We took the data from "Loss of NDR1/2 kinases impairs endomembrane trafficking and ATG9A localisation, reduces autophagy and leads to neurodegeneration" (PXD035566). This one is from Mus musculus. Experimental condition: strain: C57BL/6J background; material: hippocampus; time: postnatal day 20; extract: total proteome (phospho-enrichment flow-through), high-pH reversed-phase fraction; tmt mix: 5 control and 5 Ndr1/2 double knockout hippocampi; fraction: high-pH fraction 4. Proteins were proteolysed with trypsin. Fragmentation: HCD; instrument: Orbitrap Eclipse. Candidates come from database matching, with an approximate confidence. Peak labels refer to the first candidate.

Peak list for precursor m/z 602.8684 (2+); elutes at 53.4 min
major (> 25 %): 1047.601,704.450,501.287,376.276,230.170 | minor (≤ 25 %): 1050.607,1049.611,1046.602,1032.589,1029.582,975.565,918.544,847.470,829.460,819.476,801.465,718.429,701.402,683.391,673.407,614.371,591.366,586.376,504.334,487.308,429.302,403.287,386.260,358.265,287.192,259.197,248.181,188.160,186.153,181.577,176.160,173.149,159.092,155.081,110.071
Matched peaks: 376.276 [y1] | 504.334 [y2] | 591.366 [y3] | 704.450 [y4] | 819.476 [y5] | 918.544 [y6] | 287.192 [b1] | 386.260 [b2] | 501.287 [b3] | 614.371 [b4] | 701.402 [b5] | 829.460 [b6] | 487.308 [y2-NH3] | 801.465 [y5-H2O] | 683.391 [b5-H2O] | 259.197 [a1] | 358.265 [a2] | 586.376 [a4] | 673.407 [a5] | 230.170 [tag ion]
Possible peptides: {"(tmt)-GVDLSQK(tmt)": "confident, 99%"}
Formula: C47[13C]8H95N11[15N]2O16
Theoretical neutral mass: 1203.7229 Da
Explained intensity: 68%
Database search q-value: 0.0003
Source protein: Ras-related protein Rab-24 (Rab24, P35290)
Species: Mus musculus
Measured neutral mass: 1203.722 Da